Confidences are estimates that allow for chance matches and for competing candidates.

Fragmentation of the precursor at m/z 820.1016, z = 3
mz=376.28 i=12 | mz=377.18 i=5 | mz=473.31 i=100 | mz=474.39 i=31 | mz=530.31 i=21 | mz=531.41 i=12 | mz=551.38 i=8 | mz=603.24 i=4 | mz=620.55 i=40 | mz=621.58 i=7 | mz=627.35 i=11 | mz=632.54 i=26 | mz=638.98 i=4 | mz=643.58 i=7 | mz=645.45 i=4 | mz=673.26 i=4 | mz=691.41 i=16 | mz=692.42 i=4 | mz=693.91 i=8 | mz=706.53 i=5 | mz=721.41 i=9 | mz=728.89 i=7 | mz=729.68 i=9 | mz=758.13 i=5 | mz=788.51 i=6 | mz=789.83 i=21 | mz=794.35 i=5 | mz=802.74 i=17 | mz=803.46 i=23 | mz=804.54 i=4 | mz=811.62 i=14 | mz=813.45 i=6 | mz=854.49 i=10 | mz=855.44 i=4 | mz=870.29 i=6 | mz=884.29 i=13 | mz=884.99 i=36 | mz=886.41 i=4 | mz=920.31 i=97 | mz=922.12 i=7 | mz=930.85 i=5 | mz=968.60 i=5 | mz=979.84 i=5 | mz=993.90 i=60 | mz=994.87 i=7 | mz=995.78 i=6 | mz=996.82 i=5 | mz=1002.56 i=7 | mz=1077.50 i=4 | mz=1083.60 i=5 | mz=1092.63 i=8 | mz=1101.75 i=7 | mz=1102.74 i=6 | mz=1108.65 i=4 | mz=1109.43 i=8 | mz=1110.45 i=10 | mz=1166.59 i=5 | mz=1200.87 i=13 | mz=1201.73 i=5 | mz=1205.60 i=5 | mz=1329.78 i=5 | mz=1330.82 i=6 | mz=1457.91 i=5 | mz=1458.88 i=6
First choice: [+229.1629]-LQGVSC[+57.0215]QVVEGAM[+15.9949]YAFPK[+229.1629] (confidence 0.99)
Molecular formula: C104[13C]8H178N24[15N]2O31S2
Error: +1.1 ppm
Explained intensity: 55%
Bonds covered: 10 of 17
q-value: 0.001
Source protein: Alanine transaminase (PAPYR_3344, A0ABQ8UMD4)
Location: 383-400
Explained peaks: y1 376.28, y2 473.31, y2 isotope 474.39, y3 620.55, y3 isotope 621.58, b4 627.35, y4 691.41, y4 isotope 692.42, b11 2+ 693.91, y11 2+ 728.89, b12 2+ 729.68, b13 2+ 802.74, y5 854.49, y5 isotope 855.44, b14 2+ 884.29, b15 2+ 920.31, b16 2+ 993.90, b7 1002.56, b8-H2O 1083.60, b10 1329.78

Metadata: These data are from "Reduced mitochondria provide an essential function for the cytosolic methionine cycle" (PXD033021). This sample is of Paratrimastix pyriformis origin. Enzyme: trypsin. Fragmentation by CID; spectra measured on Orbitrap Fusion. Expect fragment mass errors of up to 0.5 m/z.